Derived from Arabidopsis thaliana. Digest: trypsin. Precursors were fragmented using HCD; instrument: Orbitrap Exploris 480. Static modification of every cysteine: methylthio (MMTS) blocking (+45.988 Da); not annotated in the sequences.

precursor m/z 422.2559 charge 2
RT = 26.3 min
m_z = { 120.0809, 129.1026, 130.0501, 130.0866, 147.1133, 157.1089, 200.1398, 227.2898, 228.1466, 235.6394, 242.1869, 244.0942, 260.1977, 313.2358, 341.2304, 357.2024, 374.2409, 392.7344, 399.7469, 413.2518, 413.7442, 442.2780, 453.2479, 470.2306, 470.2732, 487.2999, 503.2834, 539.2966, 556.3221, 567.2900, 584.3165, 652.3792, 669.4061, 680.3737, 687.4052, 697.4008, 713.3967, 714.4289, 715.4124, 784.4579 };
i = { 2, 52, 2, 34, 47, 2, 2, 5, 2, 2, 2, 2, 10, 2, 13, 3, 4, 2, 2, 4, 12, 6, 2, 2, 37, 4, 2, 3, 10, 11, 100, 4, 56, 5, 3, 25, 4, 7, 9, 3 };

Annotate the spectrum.
y1 +K = 147.1133, y2 +L = 260.1977, y3 +N = 374.2409, y4 +E = 503.2834, y6 +AL = 687.4052, b2 +RA = 228.1466, b3 +L = 341.2304, b4 +E = 470.2732, b4++ = 235.6394, b5 +N = 584.3165, b6 +L = 697.4008, y1-H2O = 129.1026, y1-NH3 = 130.0866, y2-H2O = 242.1869, b4-NH3 = 453.2479, b5-NH3 = 567.2900, b6-NH3 = 680.3737, a3 = 313.2358, a4 = 442.2780, a5 = 556.3221, a6 = 669.4061, precursor-H2O++ = 413.2518, precursor-NH3++ = 413.7442, internal EN = 244.0942

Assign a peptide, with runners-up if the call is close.
RALENLK, probability 99%